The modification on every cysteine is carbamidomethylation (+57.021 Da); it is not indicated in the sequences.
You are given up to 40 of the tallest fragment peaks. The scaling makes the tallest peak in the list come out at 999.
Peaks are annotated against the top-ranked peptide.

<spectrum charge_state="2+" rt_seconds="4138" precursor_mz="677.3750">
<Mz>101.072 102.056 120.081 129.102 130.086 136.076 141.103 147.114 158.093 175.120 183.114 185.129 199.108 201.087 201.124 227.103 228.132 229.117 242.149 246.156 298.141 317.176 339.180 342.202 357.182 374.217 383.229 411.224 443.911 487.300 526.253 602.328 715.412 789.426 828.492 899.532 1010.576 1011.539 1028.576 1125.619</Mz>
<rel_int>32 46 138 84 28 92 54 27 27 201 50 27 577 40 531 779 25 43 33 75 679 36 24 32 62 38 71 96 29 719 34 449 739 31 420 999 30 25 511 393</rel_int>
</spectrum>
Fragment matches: y1 +R 175.120, y2 +A 246.156, y3 +Q 374.217, y4 +L 487.300, y5 +D 602.328, y6 +L 715.412, y7 +L 828.492, y8 +A 899.532, y9 +E 1028.576, y10 +P 1125.619, b2 +DL 229.117, b5 +PEA 526.253, y1-NH3 158.093, y9-H2O 1010.576, y9-NH3 1011.539, a2 201.124, internal-AL 185.129, internal-PE-CO 199.108, internal-EA 201.087, internal-PE 227.103, internal-LQ 242.149, internal-PEA 298.141, internal-LLD 342.202, internal-LPEA 411.224, imm Q 101.072, imm E 102.056
Top candidate: DLPEALLDLQAR
Certainty: 0.99
Alternative assignments: none
PTMs: none
Calculated monoisotopic mass: 1352.7300 Da
Explained intensity: 91%
Bond coverage: 10 of 11
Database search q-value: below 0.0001
From protein: PASTA domain-containing protein (HMPREF9195_02213, A0AA87NNZ9)
Location: 55-66
Neutral mass: 1352.735 Da
Residues whose order the peaks leave open: D1-L2

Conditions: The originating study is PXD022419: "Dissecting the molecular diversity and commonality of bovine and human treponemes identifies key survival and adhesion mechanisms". Comparative genomics of bovine digital dermatitis treponemes, human treponemes and a bovine gastrointestinal treponeme, supported by shotgun proteomics of the sequenced strains grown in routine culture. Proteomes were used to confirm expression of genes unique to bovine strains, such as the phosphate utilisation cluster and the mannuronic acid sugar pathway. Sample details: material: cell pellet. Cleavage enzyme: trypsin. Run on Q Exactive.